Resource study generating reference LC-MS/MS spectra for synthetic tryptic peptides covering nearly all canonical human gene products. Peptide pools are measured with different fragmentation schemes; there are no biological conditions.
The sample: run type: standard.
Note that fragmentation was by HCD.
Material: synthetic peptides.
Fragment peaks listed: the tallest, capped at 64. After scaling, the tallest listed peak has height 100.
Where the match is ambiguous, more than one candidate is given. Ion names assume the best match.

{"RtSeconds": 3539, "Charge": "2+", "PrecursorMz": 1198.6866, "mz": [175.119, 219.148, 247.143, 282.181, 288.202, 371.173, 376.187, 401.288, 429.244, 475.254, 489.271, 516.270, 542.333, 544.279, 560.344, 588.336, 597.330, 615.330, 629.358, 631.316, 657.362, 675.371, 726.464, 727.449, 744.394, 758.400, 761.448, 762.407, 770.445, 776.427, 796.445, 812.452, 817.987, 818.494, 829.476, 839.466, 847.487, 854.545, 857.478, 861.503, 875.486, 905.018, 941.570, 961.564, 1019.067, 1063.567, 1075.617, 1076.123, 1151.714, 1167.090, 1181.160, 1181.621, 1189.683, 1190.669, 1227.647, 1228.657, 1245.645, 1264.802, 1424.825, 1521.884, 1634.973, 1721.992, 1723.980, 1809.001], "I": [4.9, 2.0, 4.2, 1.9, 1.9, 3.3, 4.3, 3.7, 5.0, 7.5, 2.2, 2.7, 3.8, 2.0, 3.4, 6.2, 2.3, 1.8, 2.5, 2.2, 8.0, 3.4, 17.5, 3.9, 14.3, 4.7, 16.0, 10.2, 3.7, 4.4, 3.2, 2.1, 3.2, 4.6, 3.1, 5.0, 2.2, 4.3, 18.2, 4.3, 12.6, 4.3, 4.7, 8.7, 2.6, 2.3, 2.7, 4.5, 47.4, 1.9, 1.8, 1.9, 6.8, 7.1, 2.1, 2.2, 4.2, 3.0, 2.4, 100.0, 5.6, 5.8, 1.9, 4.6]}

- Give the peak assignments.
  - y1, 175.119
- y2, 288.202
- y3, 401.288
- y6, 726.464
- y7, 854.545
- y8, 941.570
- y10, 1151.714
- y11, 1264.802
- y12, 1424.825
- y13, 1521.884
- y13(2+), 761.448
- y14, 1634.973
- y14(2+), 817.987
- y15, 1721.992
- y15(2+), 861.503
- y16, 1809.001
- y16(2+), 905.018
- y17(2+), 961.564
- y18(2+), 1019.067
- y19(2+), 1075.617
- b2, 247.143
- b4, 475.254
- b5, 588.336
- b6, 675.371
- b7, 762.407
- b8, 875.486
- b11, 1245.645
- b6-18, 657.362
- b7-18, 744.394
- b8-18, 857.478
- b11-18, 1227.647
- a2, 219.148
- a5, 560.344
- a8, 847.487
- precursor-18(2+), 1189.683
- LPC[Carbamidomethyl] internal, 371.173
- FLD internal, 376.187
- FLDL internal, 489.271
- y14(2+) iso1, 818.494
- y19(2+) iso1, 1076.123
- b11-18 iso1, 1228.657

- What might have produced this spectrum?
  1. VFLDLSSLPC[Carbamidomethyl]IPLSKPVELLR (confidence 0.99)

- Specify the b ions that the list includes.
  b2, b4, b5, b6, b7, b8 and b11.

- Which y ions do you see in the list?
  y1, y2, y3, y6, y7, y8, y10, y11, y12, y13, y14, y15, y16, y17, y18 and y19.